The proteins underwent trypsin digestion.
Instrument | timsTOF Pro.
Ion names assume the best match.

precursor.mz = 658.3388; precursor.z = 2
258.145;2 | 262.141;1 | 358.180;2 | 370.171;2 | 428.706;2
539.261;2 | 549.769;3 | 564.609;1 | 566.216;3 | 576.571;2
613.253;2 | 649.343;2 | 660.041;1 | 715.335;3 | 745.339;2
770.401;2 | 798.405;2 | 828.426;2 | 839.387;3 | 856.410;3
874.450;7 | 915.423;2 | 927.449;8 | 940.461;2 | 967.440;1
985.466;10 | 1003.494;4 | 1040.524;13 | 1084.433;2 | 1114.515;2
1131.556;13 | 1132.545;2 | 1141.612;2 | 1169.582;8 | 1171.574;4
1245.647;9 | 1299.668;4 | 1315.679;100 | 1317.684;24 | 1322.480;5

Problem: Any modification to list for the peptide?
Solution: No, none to report.

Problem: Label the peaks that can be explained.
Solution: y7 (874.45), y8 +E (1003.49), y9 +Q (1131.56), b7 (798.41), b8 +E (927.45), b9 +I (1040.52), b10 +E (1169.58), y2-H2O (258.15), y9-NH3 (1114.52), parent-H2O++ (649.34), parent (1315.68)

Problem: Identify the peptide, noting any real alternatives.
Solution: ALQEAREEIEK (99%)

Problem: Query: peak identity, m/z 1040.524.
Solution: The ion b9 gives the peak at m/z 1040.524; it corresponds to the first 9 residues (ALQEAREEI), charge 1+.